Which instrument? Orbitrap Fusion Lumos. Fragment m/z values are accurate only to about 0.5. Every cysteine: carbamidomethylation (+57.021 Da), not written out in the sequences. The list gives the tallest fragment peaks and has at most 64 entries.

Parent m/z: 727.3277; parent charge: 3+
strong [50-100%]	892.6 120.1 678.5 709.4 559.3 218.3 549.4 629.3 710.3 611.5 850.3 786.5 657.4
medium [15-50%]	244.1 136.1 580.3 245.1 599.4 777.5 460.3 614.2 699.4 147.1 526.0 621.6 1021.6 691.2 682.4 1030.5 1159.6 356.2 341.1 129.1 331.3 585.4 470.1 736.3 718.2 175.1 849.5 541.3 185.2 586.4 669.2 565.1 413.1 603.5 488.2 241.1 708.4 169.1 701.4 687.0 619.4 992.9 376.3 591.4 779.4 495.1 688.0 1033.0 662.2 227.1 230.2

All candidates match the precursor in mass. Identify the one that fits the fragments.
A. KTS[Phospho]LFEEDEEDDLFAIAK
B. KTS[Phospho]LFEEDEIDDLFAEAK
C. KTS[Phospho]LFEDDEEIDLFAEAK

A fits best.

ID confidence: 90%
Alternative assignments: KT[Phospho]SLFEEDEEDDLFAIAK [5%]
Matched peaks under the best match: 120.1: imm. F, 147.1: y1, 218.3: y2, 230.2: b2, 331.3: y3, 549.4: y5, 580.3: b9++, 657.4: b5, 777.5: y7, 786.5: b6, 892.6: y8, 1021.6: y9, 1030.5: b8, 1159.6: b9